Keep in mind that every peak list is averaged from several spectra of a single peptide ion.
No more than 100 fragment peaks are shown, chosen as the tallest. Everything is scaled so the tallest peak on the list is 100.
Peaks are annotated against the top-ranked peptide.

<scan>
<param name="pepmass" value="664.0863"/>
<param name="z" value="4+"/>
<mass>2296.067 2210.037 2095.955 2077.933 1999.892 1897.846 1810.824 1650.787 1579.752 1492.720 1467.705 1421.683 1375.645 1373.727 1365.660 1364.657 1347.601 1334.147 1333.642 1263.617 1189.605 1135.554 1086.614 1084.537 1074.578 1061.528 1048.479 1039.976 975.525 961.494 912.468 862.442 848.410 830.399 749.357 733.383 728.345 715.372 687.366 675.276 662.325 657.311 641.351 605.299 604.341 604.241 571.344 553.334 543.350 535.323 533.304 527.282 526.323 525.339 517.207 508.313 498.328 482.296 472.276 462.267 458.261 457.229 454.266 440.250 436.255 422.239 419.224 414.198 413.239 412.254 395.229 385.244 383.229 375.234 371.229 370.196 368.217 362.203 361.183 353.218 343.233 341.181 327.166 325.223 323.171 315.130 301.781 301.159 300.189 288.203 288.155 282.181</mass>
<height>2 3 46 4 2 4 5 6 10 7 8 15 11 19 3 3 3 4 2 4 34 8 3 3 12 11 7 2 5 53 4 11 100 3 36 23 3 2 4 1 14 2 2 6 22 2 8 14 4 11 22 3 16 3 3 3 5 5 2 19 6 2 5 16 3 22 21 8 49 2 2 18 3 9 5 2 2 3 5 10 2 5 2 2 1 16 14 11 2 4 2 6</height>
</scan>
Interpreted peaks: y8 (848.410); y9 (961.494); internal AIDL (413.239); y11 (1189.605); y7 (733.383); y5 (533.304); y6 (604.341); y13 (1373.727); y4 (462.267); y10 (1074.578); b13 (1579.752); y3 (375.234); internal LPDK (454.266); internal PDK (341.181); y13++ (687.366); y2 (288.203); y8-H2O (830.399); internal SSI (288.155); y7-H2O (715.372); internal DLID (457.229)
Best hit: Y(ph)IADRQLPDKAIDLIDEAASSIR (0.98)
Molecular formula: C112H186N31O41P
Explained intensity: 44%
Protein: Chaperone protein ClpB (clpB, P63284)
Protein positions: 380-402
Organism: Escherichia coli
Residues the ladder does not order: Y1-K10, A11-I12, I22-R23

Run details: This sample is of Escherichia coli origin. Fragmentation: HCD.